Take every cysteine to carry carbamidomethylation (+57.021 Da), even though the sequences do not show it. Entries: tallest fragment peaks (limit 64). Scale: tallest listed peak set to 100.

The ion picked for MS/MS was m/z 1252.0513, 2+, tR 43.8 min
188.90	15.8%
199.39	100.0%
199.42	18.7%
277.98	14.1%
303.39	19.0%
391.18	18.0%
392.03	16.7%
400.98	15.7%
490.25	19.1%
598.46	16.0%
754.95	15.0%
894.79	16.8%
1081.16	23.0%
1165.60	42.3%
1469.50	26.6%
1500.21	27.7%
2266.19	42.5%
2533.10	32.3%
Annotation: y3 +DEK (391.18), y4 +V (490.25)
Candidates:
* ESEIDLHQDQHYQQFDVDEK, probability 0.60
* another sequence or form, probability 0.40

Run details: The specimen is from Schistosoma mansoni. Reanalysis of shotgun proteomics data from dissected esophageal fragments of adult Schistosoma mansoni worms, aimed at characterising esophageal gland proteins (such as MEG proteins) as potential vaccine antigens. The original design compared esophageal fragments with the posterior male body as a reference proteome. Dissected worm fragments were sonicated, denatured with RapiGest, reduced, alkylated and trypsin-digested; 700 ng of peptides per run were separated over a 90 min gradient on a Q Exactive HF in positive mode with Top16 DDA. Proteolysis was carried out with trypsin. Acquisition instrument: Q Exactive HF.